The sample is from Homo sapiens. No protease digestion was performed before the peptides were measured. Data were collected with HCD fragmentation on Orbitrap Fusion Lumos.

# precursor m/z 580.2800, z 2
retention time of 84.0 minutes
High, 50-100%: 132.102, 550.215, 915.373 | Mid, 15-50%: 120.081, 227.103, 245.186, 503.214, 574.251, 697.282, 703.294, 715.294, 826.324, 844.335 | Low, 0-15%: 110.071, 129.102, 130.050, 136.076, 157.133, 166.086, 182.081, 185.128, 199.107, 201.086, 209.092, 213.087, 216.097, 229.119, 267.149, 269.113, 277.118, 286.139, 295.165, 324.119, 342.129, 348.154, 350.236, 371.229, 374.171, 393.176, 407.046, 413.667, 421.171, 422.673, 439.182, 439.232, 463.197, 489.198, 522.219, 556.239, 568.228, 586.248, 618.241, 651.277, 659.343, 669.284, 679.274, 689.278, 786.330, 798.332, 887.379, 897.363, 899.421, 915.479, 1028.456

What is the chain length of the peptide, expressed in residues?
10 residues.

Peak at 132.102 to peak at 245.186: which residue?
Gap 113.084: leucine or isoleucine (L/I), residue mass 113.084.

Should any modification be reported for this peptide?
No, none to report.

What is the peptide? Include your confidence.
EPDPEFEAIL
Estimated probability: 99%

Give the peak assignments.
132.102 y1, 245.186 y2, 227.103 b2, 342.129 b3, 439.182 b4, 568.228 b5, 715.294 b6, 844.335 b7, 915.373 b8, 1028.456 b9, 209.092 b2-H2O, 324.119 b3-H2O, 421.171 b4-H2O, 550.215 b5-H2O, 697.282 b6-H2O, 826.324 b7-H2O, 897.363 b8-H2O, 199.107 a2, 887.379 a8, 157.133 internal-AI-CO, 185.128 internal-AI, 201.086 internal-EA, 213.087 internal-PD, 277.118 internal-EF, 348.154 internal-FEA, 374.171 internal-PEF, 489.198 internal-DPEF, 503.214 internal-PEFE, 574.251 internal-PEFEA, 586.248 internal-PDPEF, 120.081 immonium F